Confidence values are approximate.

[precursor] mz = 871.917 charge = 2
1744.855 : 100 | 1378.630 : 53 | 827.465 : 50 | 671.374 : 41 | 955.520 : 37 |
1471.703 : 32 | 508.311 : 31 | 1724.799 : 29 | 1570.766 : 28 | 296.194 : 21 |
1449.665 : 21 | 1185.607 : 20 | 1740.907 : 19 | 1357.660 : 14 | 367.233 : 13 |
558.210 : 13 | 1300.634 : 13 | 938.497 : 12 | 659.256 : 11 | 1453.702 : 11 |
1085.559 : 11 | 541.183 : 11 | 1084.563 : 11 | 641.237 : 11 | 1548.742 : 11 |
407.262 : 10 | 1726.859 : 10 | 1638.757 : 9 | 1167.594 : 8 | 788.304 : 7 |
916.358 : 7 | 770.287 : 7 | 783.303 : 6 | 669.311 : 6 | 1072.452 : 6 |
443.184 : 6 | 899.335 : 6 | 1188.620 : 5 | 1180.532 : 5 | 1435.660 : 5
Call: GDVNGDTEQGVYTFLK (0.99)
Calculated mass: 1741.8159 Da
Bonds covered: 11 of 15
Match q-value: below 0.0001
Observed mass: 1741.819 Da
Order not fixed by the main ion series: G1-D2, G10-V11, F14-K16
Annotated peaks: 407.262 = y3 | 443.184 = b5 | 508.311 = y4 | 541.183 = b6-NH3 | 558.210 = b6 | 659.256 = b7 | 671.374 = y5 | 770.287 = b8-H2O | 788.304 = b8 | 827.465 = y7 | 899.335 = b9-NH3 | 916.358 = b9 | 938.497 = y8-NH3 | 955.520 = y8 | 1072.452 = b11 | 1084.563 = y9 | 1085.559 = y9+i | 1167.594 = y10-H2O | 1185.607 = y10 | 1300.634 = y11 | 1357.660 = y12 | 1453.702 = y13-H2O | 1471.703 = y13 | 1570.766 = y14

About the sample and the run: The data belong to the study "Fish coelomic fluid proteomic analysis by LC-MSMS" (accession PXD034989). Protein cleavage by trypsin. The experiment used timsTOF Pro as its mass spectrometer.